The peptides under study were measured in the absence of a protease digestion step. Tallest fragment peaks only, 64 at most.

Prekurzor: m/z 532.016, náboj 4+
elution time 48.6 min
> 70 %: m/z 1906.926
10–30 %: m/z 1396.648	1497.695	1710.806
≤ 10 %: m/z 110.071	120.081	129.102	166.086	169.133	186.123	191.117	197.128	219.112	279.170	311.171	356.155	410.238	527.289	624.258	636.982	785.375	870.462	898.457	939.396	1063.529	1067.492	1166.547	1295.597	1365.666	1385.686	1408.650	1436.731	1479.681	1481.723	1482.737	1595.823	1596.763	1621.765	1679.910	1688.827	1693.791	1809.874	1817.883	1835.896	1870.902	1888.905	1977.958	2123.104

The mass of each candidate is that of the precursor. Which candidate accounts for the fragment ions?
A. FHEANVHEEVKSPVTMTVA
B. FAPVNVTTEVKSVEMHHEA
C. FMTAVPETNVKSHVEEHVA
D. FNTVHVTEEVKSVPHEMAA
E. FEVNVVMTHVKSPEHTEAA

Selected: B, FAPVNVTTEVKSVEMHHEA. The counts of b and y ions that match are 2 for A, 14 for B, 1 for C, 1 for D and 2 for E.

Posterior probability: 99%
Matched peaks: y3 356.155, y5 624.258, y8 939.396, y9 1067.492, y10 1166.547, y11 1295.597, y12 1396.648, y13 1497.695, y14 1596.763, y15 1710.806, y16 1809.874, y18 1977.958, b2 219.112, b17 1906.926, y13-H2O 1479.681, y15-NH3 1693.791, a2 191.117, PV-CO internal 169.133, PV internal 197.128, PVN internal 311.171, PVNV internal 410.238, imm(H) 110.071, imm(F) 120.081